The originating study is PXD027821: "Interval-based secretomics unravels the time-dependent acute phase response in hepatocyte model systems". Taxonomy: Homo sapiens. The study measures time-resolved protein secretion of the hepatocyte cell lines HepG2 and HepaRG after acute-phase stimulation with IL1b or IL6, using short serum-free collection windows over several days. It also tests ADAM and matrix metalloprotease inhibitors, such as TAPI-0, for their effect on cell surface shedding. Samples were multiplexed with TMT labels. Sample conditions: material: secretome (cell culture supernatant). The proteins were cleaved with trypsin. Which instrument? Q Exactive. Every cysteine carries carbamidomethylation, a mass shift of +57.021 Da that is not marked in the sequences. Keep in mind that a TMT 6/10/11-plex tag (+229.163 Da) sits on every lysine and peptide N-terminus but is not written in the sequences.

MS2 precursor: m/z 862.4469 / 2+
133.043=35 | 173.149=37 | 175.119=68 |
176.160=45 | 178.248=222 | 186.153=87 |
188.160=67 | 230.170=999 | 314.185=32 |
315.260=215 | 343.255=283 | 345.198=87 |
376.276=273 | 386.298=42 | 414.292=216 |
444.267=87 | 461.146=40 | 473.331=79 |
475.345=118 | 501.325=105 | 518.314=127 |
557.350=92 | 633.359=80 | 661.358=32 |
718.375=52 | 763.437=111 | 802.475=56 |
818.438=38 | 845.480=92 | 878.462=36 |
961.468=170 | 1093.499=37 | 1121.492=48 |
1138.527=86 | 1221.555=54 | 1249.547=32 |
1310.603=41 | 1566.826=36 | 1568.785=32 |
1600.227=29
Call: LASCGQDCQVK (secure)
Mods: only the fixed ones
Molecular formula: C65[13C]8H124N18[15N]2O23S2
Monoisotopic mass: 1722.8799 Da
Precursor error: -0.4 ppm
Bond coverage: 10 of 10
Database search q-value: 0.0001
Neutral mass: 1722.879 Da
Order not fixed by the main ion series: none
Labelled peaks: {"230.170": "whole tag", "343.255": "b1", "376.276": "y1", "414.292": "b2", "315.260": "a1", "961.468": "b7", "475.345": "y2", "763.437": "y4", "501.325": "b3", "633.359": "a4", "473.331": "a3", "1221.555": "a9", "718.375": "b5", "1121.492": "b8", "386.298": "a2", "1310.603": "y9", "461.146": "internal-CGQD", "1093.499": "a8", "878.462": "y5", "133.043": "imm C(cam)", "1249.547": "b9", "661.358": "b4"}